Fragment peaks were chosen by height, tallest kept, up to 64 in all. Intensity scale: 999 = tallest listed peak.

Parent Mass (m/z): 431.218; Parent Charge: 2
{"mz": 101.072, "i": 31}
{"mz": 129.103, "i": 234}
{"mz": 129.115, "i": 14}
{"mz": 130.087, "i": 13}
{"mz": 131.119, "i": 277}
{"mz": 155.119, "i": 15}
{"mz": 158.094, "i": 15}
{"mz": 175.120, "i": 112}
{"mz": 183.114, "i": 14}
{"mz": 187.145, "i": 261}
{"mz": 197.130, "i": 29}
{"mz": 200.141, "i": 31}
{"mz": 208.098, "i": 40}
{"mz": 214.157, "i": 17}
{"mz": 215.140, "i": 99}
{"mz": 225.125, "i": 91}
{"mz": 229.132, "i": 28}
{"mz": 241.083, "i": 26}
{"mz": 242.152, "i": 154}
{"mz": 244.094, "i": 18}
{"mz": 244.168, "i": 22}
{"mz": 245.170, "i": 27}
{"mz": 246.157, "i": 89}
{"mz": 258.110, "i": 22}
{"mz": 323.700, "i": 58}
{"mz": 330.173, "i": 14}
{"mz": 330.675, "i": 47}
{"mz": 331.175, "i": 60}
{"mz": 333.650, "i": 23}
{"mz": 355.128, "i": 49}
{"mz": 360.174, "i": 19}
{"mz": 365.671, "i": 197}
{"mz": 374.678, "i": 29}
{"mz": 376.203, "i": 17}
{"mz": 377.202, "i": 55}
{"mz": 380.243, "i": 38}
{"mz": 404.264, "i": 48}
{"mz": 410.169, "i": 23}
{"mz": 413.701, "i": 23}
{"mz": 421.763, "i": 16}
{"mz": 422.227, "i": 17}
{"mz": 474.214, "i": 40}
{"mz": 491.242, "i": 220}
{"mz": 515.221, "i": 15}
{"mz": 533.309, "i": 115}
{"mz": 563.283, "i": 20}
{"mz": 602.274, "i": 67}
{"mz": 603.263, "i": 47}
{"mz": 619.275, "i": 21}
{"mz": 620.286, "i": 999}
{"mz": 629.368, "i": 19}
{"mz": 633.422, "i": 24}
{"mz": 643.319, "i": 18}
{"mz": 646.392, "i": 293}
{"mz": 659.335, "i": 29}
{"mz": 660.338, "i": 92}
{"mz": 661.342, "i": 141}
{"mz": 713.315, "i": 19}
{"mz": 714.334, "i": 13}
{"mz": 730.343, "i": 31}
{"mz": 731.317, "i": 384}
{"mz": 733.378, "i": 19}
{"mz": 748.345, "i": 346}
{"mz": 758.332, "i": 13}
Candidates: {"LQENMAR": "high"}
PTMs: none
Explained intensity: 55%
Species: Acididesulfobacillus acetoxydans
Precursor neutral mass: 860.421 Da
Assignments:
{"mz": 101.072, "i": 31} [Imm-Q]
{"mz": 129.103, "i": 234} [?]
{"mz": 129.115, "i": 14} [Imm-R]
{"mz": 130.087, "i": 13} [?]
{"mz": 131.119, "i": 277} [?]
{"mz": 155.119, "i": 15} [?]
{"mz": 158.094, "i": 15} [y1-NH3]
{"mz": 175.120, "i": 112} [y1]
{"mz": 183.114, "i": 14} [?]
{"mz": 187.145, "i": 261} [?]
{"mz": 197.130, "i": 29} [?]
{"mz": 200.141, "i": 31} [?]
{"mz": 208.098, "i": 40} [?]
{"mz": 214.157, "i": 17} [a2]
{"mz": 215.140, "i": 99} [?]
{"mz": 225.125, "i": 91} [b2-NH3]
{"mz": 229.132, "i": 28} [y2-NH3]
{"mz": 241.083, "i": 26} [?]
{"mz": 242.152, "i": 154} [b2]
{"mz": 244.094, "i": 18} [internal-EN]
{"mz": 244.168, "i": 22} [?]
{"mz": 245.170, "i": 27} [?]
{"mz": 246.157, "i": 89} [y2]
{"mz": 258.110, "i": 22} [internal-QE]
{"mz": 323.700, "i": 58} [?]
{"mz": 330.173, "i": 14} [?]
{"mz": 330.675, "i": 47} [?]
{"mz": 331.175, "i": 60} [?]
{"mz": 333.650, "i": 23} [?]
{"mz": 355.128, "i": 49} [?]
{"mz": 360.174, "i": 19} [y3-NH3]
{"mz": 365.671, "i": 197} [y6-H2O++]
{"mz": 374.678, "i": 29} [y6++]
{"mz": 376.203, "i": 17} [?]
{"mz": 377.202, "i": 55} [y3]
{"mz": 380.243, "i": 38} [?]
{"mz": 404.264, "i": 48} [?]
{"mz": 410.169, "i": 23} [?]
{"mz": 413.701, "i": 23} [?]
{"mz": 421.763, "i": 16} [?]
{"mz": 422.227, "i": 17} [?]
{"mz": 474.214, "i": 40} [y4-NH3]
{"mz": 491.242, "i": 220} [y4]
{"mz": 515.221, "i": 15} [?]
{"mz": 533.309, "i": 115} [?]
{"mz": 563.283, "i": 20} [?]
{"mz": 602.274, "i": 67} [y5-H2O]
{"mz": 603.263, "i": 47} [y5-NH3]
{"mz": 619.275, "i": 21} [?]
{"mz": 620.286, "i": 999} [y5]
{"mz": 629.368, "i": 19} [?]
{"mz": 633.422, "i": 24} [?]
{"mz": 643.319, "i": 18} [?]
{"mz": 646.392, "i": 293} [?]
{"mz": 659.335, "i": 29} [?]
{"mz": 660.338, "i": 92} [?]
{"mz": 661.342, "i": 141} [?]
{"mz": 713.315, "i": 19} [?]
{"mz": 714.334, "i": 13} [?]
{"mz": 730.343, "i": 31} [?]
{"mz": 731.317, "i": 384} [y6-NH3]
{"mz": 733.378, "i": 19} [?]
{"mz": 748.345, "i": 346} [y6]
{"mz": 758.332, "i": 13} [?]

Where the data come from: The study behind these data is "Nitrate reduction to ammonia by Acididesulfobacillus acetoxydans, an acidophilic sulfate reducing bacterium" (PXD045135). Source organism: Acididesulfobacillus acetoxydans. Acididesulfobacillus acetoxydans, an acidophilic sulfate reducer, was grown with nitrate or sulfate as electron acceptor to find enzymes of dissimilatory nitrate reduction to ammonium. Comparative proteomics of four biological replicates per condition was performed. Sample details: strain: DSM 29876; material: cells; medium: anoxic basal medium with glycerol and yeast extract; time: mid-exponential phase; treatment: nitrate as electron acceptor (20 mM nitrate). Digestion enzyme: trypsin. The measurements used Orbitrap Exploris 480 as the mass spectrometer and HCD for fragmentation.